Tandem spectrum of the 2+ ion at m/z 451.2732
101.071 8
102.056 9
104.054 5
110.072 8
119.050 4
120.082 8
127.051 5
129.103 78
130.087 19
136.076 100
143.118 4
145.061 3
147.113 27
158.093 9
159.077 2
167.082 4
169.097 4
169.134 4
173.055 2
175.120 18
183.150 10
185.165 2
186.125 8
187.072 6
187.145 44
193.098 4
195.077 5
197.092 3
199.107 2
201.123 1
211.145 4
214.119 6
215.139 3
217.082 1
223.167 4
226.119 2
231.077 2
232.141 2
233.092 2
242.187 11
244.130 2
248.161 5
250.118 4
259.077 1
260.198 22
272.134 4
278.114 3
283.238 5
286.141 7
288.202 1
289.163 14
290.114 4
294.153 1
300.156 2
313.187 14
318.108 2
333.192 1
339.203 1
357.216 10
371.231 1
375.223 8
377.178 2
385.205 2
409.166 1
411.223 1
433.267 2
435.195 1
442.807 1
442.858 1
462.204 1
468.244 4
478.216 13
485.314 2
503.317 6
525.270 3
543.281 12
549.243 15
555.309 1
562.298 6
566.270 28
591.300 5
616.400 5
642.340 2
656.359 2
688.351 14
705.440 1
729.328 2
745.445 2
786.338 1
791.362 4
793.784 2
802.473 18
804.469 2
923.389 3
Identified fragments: a2 (129.10), y1 (147.11), y2 (260.20), y1-NH3 (130.09), y7 (802.47), y2-H2O (242.19), y3-H2O (357.22), imm(E) (102.06), y3 (375.22), b3 (286.14), y4 (503.32), y5 (616.40), int GEL (300.16), y6 (745.45), b6 (642.34), y4-H2O (485.31), int ELK (371.23)
Candidates, best first:
- VGELKDLK (near certain, 99%)
PTMs: none
Formula: C40H72N10O13
Precursor error: +4.2 ppm
Protein match: 3-hydroxybutyryl-CoA dehydrogenase (hbd, A0A0B7GU11)
Neutral mass: 900.532 Da
Stretches of unproven order: none
Probably co-isolated: VNVIMNDGKSDR (3+), giving y1 (175.12), b2 (214.12), b3 (313.19), y3 (377.18), y5 (562.30), y7 (791.36)

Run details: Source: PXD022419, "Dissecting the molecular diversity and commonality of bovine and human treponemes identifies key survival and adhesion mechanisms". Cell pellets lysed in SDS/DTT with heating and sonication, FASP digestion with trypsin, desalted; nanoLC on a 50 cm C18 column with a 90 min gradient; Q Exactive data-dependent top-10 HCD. Conditions of this sample: material: cell pellet. The sample was digested using trypsin. The instrument in this experiment was Q Exactive.